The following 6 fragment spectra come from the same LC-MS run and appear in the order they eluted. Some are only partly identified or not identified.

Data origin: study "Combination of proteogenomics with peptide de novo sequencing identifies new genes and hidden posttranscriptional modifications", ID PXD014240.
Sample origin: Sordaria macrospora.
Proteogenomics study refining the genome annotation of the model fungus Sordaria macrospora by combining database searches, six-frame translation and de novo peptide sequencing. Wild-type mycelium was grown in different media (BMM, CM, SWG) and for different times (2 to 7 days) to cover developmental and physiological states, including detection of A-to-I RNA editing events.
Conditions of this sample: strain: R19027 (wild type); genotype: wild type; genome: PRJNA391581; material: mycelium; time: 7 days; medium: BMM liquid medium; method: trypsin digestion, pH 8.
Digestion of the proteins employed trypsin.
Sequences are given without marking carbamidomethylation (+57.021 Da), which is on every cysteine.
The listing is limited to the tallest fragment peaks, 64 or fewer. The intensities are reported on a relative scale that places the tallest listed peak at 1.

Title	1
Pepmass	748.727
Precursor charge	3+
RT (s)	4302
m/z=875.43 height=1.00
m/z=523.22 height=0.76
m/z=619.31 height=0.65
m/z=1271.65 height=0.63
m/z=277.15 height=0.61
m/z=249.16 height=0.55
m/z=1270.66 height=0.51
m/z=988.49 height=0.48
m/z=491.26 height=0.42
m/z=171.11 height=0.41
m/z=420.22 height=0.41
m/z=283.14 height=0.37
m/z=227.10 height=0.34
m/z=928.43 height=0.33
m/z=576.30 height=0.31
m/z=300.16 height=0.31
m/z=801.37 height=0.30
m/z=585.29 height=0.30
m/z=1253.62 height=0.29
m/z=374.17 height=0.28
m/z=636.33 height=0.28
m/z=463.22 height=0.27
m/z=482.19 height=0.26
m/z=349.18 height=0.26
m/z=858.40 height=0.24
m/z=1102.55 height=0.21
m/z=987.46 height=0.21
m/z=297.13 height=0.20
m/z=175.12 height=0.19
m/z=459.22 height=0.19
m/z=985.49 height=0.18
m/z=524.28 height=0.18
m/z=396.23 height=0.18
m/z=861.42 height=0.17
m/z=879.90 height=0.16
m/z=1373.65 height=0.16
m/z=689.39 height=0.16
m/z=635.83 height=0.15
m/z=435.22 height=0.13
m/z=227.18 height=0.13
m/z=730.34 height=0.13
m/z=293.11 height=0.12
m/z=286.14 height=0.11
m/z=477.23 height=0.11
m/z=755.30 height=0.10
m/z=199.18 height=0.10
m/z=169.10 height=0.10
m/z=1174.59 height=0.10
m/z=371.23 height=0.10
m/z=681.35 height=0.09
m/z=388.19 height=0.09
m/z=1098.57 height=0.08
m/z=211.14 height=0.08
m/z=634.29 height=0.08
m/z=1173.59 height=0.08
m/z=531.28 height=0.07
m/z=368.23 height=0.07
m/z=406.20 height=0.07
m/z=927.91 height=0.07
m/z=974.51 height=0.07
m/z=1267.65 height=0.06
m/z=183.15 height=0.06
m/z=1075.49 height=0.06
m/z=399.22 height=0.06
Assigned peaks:
m/z 175.12: y1 +R
m/z 349.18: y3 +SS
m/z 420.22: y4 +A
m/z 491.26: y5 +A
m/z 619.31: y6 +Q
m/z 875.43: y8 +QQ
m/z 1102.55: y10 +NL
m/z 1173.59: y11 +A
m/z 1270.66: y12 +P
m/z 635.83: y12²⁺
m/z 171.11: b2 +AV
m/z 300.16: b3 +E
m/z 463.22: b4 +Y
m/z 576.30: b5 +L
m/z 689.39: b6 +L
m/z 974.51: b9 +N(deam)GI
m/z 730.34: y7-NH3
m/z 858.40: y8-NH3
m/z 1253.62: y12-NH3
m/z 435.22: a4
m/z 169.10: internal PA
m/z 183.15: internal IP-CO
m/z 199.18: internal LL-CO
m/z 211.14: internal IP
m/z 227.18: internal LL
m/z 249.16: internal YL-CO
m/z 277.15: internal YL
m/z 283.14: internal PAN
m/z 286.14: internal LN(deam)G
m/z 293.11: internal EY
m/z 388.19: internal EYL-H2O
m/z 396.23: internal IPAN
m/z 399.22: internal LLN(deam)G
m/z 406.20: internal EYL
m/z 524.28: internal PANLQ
m/z 1174.59: y11 13C
Best candidate: AVEYLLN(deam)GIPANLQQQAASSR (confidence 95%)
Modifications: deamidation on N7; Calculated mass: 2243.1546 Da; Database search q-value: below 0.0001; From protein: UV excision repair protein RAD23 (SMACR_02013, A0A8S8ZUM0); Protein's organism: Sordaria macrospora

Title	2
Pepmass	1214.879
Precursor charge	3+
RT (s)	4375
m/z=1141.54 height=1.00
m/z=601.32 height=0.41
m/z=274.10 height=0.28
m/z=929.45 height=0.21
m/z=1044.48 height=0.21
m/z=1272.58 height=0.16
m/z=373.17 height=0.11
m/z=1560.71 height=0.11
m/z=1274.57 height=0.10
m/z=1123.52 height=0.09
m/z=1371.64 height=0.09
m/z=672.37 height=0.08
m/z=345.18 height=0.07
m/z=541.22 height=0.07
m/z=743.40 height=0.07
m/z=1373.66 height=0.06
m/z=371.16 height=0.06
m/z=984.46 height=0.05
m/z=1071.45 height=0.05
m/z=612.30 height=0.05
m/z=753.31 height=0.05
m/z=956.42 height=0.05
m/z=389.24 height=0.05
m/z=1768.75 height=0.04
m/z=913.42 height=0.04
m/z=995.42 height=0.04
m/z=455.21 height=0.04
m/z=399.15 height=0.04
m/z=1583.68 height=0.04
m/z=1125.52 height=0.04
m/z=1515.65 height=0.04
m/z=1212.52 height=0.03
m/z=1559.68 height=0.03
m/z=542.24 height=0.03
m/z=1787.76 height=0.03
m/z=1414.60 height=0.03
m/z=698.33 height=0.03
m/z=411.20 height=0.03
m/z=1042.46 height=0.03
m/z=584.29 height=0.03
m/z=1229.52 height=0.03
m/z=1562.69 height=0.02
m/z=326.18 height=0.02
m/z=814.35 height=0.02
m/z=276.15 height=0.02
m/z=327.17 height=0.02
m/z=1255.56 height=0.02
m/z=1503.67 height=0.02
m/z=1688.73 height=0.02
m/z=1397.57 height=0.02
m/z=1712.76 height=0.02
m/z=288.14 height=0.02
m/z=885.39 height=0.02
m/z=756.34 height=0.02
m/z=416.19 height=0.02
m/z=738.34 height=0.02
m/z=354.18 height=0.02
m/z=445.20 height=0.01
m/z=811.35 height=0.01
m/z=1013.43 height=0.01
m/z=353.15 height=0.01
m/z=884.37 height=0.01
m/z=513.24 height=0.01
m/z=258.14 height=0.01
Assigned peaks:
m/z 276.15: y2 +EK
m/z 389.24: y3 +L
m/z 601.32: y5 +PD
m/z 743.40: y7 +AA
m/z 929.45: y9 +GE
m/z 1044.48: y10 +N(deam)
m/z 1141.54: y11 +P
m/z 1272.58: y12 +M
m/z 1371.64: y13 +V
m/z 274.10: b3 +SDA
m/z 373.17: b4 +V
m/z 913.42: b10
m/z 984.46: b11 +A
m/z 258.14: y2-H2O
m/z 584.29: y5-NH3
m/z 1123.52: y11-H2O
m/z 1255.56: y12-NH3
m/z 1583.68: b18-H2O
m/z 1768.75: b21-H2O
m/z 345.18: a4
m/z 288.14: internal GMV
m/z 354.18: internal PAGAG
m/z 371.16: internal PTGD
m/z 399.15: internal PN(deam)GE
m/z 455.21: internal PDLE
m/z 541.22: internal PN(deam)GEAA
Best candidate: SDAVPTGDGLAGSAEDASAGGPAGAGMVMPN(deam)GEAAPDLEK with an M+1 precursor (confidence 90%)
Modifications: deamidation on N31; Calculated mass: 3640.6145 Da; From protein: Uncharacterized protein (SMACR_08579, A0A8S8ZXX0); Protein's organism: Sordaria macrospora

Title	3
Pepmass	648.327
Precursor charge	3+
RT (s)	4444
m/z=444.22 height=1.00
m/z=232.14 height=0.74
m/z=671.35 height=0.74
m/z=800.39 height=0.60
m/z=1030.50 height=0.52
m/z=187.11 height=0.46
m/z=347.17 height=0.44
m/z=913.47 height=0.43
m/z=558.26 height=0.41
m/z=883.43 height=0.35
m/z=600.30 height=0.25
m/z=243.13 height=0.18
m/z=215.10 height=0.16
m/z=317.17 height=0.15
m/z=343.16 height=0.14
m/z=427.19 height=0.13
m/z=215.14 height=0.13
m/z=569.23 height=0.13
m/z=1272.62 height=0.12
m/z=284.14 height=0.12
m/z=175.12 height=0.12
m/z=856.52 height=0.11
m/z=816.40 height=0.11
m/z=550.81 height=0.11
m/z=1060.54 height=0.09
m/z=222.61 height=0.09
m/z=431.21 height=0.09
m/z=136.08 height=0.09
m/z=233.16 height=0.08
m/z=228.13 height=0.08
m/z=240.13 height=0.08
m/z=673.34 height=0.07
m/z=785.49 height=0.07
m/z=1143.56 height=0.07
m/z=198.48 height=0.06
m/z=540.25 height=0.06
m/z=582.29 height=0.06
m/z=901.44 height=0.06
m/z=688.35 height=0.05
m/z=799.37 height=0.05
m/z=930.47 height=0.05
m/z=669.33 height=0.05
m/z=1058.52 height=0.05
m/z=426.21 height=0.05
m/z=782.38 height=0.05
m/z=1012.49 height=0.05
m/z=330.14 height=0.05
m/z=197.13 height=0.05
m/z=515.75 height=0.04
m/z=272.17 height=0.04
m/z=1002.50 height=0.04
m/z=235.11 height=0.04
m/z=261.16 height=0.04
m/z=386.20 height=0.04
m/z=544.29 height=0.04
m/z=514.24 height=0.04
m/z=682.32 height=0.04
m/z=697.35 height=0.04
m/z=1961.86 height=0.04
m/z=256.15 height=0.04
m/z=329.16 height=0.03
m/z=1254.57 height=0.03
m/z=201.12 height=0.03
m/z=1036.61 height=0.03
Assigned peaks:
m/z 175.12: y1 +R
m/z 232.14: y2 +G
m/z 347.17: y3 +N(deam)
m/z 444.22: y4 +P
m/z 222.61: y4²⁺
m/z 558.26: y5 +N
m/z 671.35: y6 +I
m/z 800.39: y7 +E
m/z 913.47: y8 +L
m/z 1060.54: y9 +F
m/z 215.10: b2 +DV
m/z 343.16: b3 +Q
m/z 600.30: b5 +KE
m/z 697.35: b6 +P
m/z 883.43: b7 +W
m/z 1030.50: b8 +F
m/z 515.75: b8²⁺
m/z 1272.62: b10 +LE
m/z 329.16: y3-H2O
m/z 330.14: y3-NH3
m/z 426.21: y4-H2O
m/z 427.19: y4-NH3
m/z 782.38: y7-H2O
m/z 582.29: b5-H2O
m/z 1012.49: b8-H2O
m/z 187.11: a2
m/z 1002.50: a8
m/z 215.14: internal LE-CO
m/z 228.13: internal VQ
m/z 233.16: internal FL-CO
m/z 243.13: internal LE
m/z 256.15: internal PW-CO
m/z 261.16: internal FL
m/z 284.14: internal PW
m/z 386.20: internal QKE
m/z 431.21: internal PWF
m/z 544.29: internal PWFL
Best candidate: DVQKEPWFLEINPN(deam)GR (confidence 99%)
Modifications: deamidation on N14; Calculated mass: 1941.9585 Da; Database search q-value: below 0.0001; From protein: Glutathione S-transferase (SMACR_04477, A0A8S9A1Q6); Protein's organism: Sordaria macrospora

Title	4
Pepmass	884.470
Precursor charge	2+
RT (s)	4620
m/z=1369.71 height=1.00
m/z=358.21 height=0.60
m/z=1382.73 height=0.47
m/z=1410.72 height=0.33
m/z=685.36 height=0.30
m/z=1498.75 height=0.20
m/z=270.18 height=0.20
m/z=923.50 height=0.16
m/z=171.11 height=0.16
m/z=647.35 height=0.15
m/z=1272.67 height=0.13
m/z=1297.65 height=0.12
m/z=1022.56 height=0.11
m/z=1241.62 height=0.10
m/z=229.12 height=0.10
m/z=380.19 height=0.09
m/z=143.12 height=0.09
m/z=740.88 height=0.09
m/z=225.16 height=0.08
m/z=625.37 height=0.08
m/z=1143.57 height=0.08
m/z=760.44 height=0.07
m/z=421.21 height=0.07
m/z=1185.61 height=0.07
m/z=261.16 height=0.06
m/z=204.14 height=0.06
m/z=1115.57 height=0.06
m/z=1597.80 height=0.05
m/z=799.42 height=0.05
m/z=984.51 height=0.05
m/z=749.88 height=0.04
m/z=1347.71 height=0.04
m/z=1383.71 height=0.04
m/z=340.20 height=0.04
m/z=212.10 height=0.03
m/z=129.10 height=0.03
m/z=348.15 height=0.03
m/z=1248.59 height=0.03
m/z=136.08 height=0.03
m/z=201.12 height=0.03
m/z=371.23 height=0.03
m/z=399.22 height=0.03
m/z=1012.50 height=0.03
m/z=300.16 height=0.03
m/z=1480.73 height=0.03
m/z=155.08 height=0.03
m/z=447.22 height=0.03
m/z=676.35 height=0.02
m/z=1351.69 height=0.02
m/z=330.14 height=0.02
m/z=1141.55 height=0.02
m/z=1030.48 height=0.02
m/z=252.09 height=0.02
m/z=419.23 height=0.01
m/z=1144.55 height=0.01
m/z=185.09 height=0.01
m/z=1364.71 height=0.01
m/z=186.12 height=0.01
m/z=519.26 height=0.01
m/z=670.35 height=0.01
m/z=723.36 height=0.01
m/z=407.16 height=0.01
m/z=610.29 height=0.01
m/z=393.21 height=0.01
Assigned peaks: no assignments
Best candidate: unassigned

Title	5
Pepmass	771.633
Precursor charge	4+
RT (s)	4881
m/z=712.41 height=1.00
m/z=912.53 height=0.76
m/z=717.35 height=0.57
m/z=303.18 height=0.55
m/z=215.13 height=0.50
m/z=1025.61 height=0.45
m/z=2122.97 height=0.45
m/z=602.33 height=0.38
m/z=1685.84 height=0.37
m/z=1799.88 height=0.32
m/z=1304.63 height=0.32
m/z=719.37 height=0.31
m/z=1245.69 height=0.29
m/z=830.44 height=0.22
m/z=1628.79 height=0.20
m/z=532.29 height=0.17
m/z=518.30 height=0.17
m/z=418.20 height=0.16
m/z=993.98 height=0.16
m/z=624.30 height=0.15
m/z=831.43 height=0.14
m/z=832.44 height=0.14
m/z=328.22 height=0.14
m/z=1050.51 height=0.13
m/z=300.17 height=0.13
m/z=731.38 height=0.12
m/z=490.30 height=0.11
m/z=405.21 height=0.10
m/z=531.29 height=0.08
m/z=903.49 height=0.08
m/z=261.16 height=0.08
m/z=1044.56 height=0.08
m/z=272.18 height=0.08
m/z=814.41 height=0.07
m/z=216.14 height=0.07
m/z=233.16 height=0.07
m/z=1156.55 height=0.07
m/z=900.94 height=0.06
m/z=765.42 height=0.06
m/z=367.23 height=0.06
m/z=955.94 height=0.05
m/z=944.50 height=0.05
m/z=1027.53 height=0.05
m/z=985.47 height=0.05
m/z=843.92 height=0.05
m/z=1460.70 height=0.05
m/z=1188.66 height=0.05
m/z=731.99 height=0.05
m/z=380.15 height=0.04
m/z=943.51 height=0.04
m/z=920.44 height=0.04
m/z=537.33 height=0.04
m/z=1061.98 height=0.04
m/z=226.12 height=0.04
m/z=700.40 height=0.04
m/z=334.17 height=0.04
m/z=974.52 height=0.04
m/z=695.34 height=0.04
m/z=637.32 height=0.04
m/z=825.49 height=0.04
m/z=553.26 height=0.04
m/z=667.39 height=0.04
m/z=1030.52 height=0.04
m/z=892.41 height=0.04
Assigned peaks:
m/z 303.18: y2 +QR
m/z 418.20: y3 +D
m/z 531.29: y4 +L
m/z 602.33: y5 +A
m/z 717.35: y6 +D
m/z 830.44: y7 +L
m/z 943.51: y8 +L
m/z 1044.56: y9 +T
m/z 261.16: b2 +FL
m/z 2122.97: b19-NH3
m/z 1061.98: b19-NH3²⁺
m/z 233.16: a2
m/z 328.22: internal LTL
m/z 532.29: y4 13C
Best candidate: FLLMHGVADDNVHM(ox)QNSLTLLDALDQR with an M+1 precursor (confidence 55%); or FLLM(ox)HGVADDNVHMQNSLTLLDALDQR with an M+1 precursor (confidence 30%)
The doubt is over which residue is modified.
From protein: Probable dipeptidyl-aminopeptidase B (SMACR_05958, A0A8S8ZUQ2); Protein's organism: Sordaria macrospora

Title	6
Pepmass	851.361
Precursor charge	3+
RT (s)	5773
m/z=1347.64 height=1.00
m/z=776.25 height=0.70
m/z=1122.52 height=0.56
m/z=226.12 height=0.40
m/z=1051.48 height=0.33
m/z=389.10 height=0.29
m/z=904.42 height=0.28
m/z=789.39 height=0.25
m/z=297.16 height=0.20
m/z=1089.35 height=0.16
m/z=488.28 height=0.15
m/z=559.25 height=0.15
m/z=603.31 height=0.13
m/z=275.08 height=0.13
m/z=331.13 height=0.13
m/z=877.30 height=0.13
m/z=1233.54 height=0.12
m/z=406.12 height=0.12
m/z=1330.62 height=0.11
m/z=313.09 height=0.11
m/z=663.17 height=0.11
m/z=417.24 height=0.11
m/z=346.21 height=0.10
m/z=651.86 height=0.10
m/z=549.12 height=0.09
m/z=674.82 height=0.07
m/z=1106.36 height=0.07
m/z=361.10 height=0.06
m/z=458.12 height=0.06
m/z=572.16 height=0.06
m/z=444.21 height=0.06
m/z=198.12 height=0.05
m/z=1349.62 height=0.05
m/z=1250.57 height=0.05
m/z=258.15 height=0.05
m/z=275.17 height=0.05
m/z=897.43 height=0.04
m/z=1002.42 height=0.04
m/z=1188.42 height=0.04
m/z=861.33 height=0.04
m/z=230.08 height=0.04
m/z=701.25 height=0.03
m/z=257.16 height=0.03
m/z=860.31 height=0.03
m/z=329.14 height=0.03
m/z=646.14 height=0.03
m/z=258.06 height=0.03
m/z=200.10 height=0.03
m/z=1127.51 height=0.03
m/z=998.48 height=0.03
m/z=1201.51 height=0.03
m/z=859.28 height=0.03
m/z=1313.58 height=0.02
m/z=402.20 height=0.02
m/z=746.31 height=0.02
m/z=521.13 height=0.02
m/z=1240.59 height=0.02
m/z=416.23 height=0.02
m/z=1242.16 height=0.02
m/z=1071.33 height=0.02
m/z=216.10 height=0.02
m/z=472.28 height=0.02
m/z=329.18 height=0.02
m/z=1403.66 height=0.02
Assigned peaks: no assignments
Best candidate: unidentified